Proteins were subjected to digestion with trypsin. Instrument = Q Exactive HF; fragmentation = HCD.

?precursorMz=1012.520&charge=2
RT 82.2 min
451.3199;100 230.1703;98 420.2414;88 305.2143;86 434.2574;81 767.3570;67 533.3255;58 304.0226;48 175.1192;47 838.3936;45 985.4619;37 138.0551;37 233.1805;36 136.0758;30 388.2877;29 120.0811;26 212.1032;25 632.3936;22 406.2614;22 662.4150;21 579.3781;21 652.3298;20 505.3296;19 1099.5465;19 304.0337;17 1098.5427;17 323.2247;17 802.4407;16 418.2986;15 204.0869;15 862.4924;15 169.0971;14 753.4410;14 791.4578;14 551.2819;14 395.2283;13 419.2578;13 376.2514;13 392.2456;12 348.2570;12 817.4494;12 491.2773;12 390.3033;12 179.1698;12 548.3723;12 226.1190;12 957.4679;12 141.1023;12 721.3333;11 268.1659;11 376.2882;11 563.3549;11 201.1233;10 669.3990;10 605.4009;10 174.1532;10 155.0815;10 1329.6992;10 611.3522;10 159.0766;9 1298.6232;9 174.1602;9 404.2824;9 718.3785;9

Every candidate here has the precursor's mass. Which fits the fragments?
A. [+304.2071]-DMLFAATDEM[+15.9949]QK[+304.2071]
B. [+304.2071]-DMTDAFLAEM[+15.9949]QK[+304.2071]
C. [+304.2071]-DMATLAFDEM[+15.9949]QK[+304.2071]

[+304.2071]-DMTDAFLAEM[+15.9949]QK[+304.2071], listed as B.

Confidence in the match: 99%
Peak assignments:
y1 451.3199
b1 420.2414
tag ion 305.2143
b4 767.3570
b5 838.3936
b6 985.4619
immonium F 120.0811
y3-CH4SO 662.4150
y2 579.3781
b3 652.3298
b7 M+1 1099.5465
b7 1098.5427
y5-CH4SO 862.4924
y4-CH4SO 791.4578
b2 551.2819
a1 392.2456
a6 957.4679
b9 1298.6232